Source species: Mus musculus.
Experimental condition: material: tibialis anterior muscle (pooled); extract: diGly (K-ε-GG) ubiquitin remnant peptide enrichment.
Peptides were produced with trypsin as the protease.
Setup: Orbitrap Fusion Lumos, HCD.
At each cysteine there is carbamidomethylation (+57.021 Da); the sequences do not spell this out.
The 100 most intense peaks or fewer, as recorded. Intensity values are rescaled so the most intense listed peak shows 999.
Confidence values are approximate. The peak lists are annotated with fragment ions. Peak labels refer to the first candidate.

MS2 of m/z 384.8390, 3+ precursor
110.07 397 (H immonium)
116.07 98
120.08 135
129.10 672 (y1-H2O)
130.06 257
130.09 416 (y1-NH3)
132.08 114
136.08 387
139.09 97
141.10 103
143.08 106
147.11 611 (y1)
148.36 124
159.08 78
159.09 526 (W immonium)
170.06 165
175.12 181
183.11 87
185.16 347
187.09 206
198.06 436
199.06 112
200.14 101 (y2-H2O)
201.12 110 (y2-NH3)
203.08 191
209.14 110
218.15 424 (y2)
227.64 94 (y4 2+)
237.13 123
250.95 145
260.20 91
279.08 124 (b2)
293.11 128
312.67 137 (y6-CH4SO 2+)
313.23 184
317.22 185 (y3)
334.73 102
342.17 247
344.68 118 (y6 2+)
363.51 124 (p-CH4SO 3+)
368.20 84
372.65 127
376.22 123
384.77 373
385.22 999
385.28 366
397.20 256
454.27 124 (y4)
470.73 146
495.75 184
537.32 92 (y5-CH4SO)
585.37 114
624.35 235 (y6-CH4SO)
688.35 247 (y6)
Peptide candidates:
1) M(+15.99)MWSM(+15.99)HVAK 0.70
2) MM(+15.99)WSM(+15.99)HVAK 0.30
Protein: Nebulin (Neb, A0A571BF58)
Species: Mus musculus
Precursor neutral mass: 1151.495 Da